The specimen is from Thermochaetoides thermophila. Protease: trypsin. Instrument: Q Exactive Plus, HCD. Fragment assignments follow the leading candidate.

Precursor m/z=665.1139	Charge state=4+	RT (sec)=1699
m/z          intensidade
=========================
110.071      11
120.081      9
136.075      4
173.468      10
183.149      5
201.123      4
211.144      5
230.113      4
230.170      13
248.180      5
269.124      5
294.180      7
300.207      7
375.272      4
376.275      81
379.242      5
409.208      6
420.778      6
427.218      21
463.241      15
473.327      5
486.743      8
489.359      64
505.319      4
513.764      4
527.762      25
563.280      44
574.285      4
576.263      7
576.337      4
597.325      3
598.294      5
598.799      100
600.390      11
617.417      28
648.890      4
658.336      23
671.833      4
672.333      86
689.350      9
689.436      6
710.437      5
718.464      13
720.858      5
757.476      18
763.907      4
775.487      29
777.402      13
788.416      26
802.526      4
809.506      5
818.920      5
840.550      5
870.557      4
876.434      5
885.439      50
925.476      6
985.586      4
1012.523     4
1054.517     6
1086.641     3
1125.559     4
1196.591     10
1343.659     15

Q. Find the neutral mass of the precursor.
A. The m/z less the proton mass (1.00728), all multiplied by 4, is 2656.426 Da.

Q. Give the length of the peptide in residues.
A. 20 residues.

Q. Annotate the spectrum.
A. 376.275: y1 +K(+229.16), 489.359: y2 +I, 617.417: y3 +Q, 718.464: y4 +T, 775.487: y5 +G, 576.263: b3 +(+229.16)-C(+57.02)GE, 689.350: b4 +I, 788.416: b5 +V, 925.476: b6 +H, 463.241: b6(2+), 1054.517: b7 +E, 527.762: b7(2+), 1125.559: b8 +A, 563.280: b8(2+), 1196.591: b9 +A, 598.799: b9(2+), 1343.659: b10 +F, 672.333: b10(2+), 720.858: b11(2+) +P, 777.402: b12(2+) +L, 885.439: b14(2+) +TD, 600.390: y3-NH3, 757.476: y5-H2O, 379.242: y5-H2O(2+), 870.557: y6-H2O, 985.586: y7-H2O, 1086.641: y8-H2O, 648.890: y10-H2O(2+), 818.920: b13-H2O(2+), 876.434: b14-H2O(2+), 183.149: PL-CO internal, 211.144: PL internal, 230.113: TQ internal, 427.218: PLTD internal, 597.325: PLTDLG internal, 110.071: immonium H, 120.081: immonium F, 230.170: whole tag

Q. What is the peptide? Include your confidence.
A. {"(+229.16)-C(+57.02)GEIVHEAAFPLTDLGTQIK(+229.16)": 0.99}

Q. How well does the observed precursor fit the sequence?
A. The mass error is -1.3 ppm, as the calculated m/z is 665.1148.

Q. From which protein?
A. 3-hydroxyanthranilate 3,4-dioxygenase (BNA1, G0SCC1, Chaetomium thermophilum), residues 124 to 143.

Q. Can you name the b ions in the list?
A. b3, b4, b5, b6, b7, b8, b9, b10, b11, b12 and b14.

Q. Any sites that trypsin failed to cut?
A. No site was missed.